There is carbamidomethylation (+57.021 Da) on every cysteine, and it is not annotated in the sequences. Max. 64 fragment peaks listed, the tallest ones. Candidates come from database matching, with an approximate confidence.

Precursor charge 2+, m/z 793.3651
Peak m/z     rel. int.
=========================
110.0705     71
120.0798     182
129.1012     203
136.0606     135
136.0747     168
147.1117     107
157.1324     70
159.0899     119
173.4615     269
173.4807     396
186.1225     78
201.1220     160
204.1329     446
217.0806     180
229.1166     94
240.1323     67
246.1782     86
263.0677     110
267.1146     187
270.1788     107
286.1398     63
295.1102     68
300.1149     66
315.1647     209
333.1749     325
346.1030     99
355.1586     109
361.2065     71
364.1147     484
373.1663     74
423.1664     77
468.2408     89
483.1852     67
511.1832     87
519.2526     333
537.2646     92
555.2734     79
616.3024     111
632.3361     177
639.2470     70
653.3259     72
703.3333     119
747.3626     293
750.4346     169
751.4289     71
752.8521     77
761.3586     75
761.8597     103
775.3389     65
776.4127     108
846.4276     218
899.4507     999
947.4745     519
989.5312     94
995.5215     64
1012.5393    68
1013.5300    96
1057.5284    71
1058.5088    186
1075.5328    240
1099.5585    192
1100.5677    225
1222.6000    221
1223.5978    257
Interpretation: TDM(ox)FQTVDLWEGK (99%)
Calculated mass: 1584.7130 Da
Precursor error: +1.7 ppm
Explained intensity: 56%
Bonds covered: 11 of 12
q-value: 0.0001
Neutral mass: 1584.716 Da
What each peak is: 120.08 [immonium F], 129.10 [y1-H2O], 147.11 [y1], 159.09 [immonium W], 186.12 [y2-H2O], 201.12 [int TV], 204.13 [y2], 217.08 [b2], 263.07 [int DM(ox)], 267.11 [int M(ox)F-CO], 295.11 [int M(ox)F], 300.11 [b3-CH4SO], 315.16 [y3-H2O], 333.17 [y3], 346.10 [b3-H2O], 364.11 [b3], 423.17 [int M(ox)FQ], 483.19 [a4], 511.18 [b4], 519.25 [y4], 632.34 [y5], 747.36 [y6], 761.36 [p-CH4SO²⁺], 761.86 [p-CH4SO²⁺ isotope], 846.43 [y7], 947.47 [y8], 1057.53 [y9-H2O], 1058.51 [y9-NH3], 1075.53 [y9], 1222.60 [y10], 1223.60 [y10 isotope]
Probable co-eluting peptide: DLGSLSLPVSPSEQR, charge 2, m/z 792.91; its peaks: 229.12 [b2], 286.14 [b3], 373.17 [b4], 616.30 [y5], 703.33 [y6], 899.45 [y8], 1012.54 [y9]

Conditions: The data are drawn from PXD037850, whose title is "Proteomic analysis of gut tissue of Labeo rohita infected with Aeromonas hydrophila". Derived from Labeo rohita. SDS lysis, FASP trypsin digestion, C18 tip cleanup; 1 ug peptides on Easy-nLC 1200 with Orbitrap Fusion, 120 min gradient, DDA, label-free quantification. The sample: material: intestine tissue; treatment: vehicle (PBS injection); time: 48 hours post infection. The protein sample was treated with trypsin for digestion. Setup: Orbitrap Fusion, HCD.